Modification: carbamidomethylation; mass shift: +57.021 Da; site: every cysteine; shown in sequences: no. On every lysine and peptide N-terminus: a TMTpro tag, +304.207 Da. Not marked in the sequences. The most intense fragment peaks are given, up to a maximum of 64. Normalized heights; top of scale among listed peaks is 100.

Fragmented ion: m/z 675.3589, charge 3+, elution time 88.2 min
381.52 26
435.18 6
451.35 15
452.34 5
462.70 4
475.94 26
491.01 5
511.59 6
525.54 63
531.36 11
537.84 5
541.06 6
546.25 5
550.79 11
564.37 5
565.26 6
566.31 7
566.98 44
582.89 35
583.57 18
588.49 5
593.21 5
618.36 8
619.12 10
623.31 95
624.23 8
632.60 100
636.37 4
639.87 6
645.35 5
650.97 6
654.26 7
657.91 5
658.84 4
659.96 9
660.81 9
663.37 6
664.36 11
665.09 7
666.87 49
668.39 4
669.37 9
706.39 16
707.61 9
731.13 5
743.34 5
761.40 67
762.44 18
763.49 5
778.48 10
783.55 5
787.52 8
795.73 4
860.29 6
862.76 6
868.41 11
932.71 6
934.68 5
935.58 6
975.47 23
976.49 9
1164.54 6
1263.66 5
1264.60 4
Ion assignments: 435.18 -> y3+; 593.21 -> y5+; 664.36 -> y6+; 761.40 -> y7+; 381.52 -> y7++; 975.47 -> y9+; 537.84 -> y10++; 659.96 -> y12++; 546.25 -> b2+; 706.39 -> b3+; 475.94 -> b5++; 525.54 -> b6++; 1164.54 -> b7+; 582.89 -> b7++; 1263.66 -> b8+; 632.60 -> b8++; 623.31 -> b8-H2O++; 868.41 -> b13-H2O++ or b13-NH3++; 669.37 -> precursor-H2O+++; 762.44 -> y7+ isotope; 976.49 -> y9+ isotope; 1264.60 -> b8+ isotope
Sequences that fit: {"LQCPFVDVPAGTYPR": "99%"}
Modifications: only the fixed ones | Theoretical neutral mass: 2023.0522 Da | Precursor mass error: +1.3 ppm | Share of listed intensity explained: 60% | Cleavages seen: 9 of 14 | Species: Homo sapiens | Order not shown by the fragments: L1-Q2, P4-F5, G11-T12, Y13-R15

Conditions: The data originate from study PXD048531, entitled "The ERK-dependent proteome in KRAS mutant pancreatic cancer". Derived from Homo sapiens. The digesting enzyme was trypsin. Spectra were recorded on Orbitrap Fusion Lumos using CID fragmentation. Fragments were measured at unit resolution, so match them within 0.5 m/z.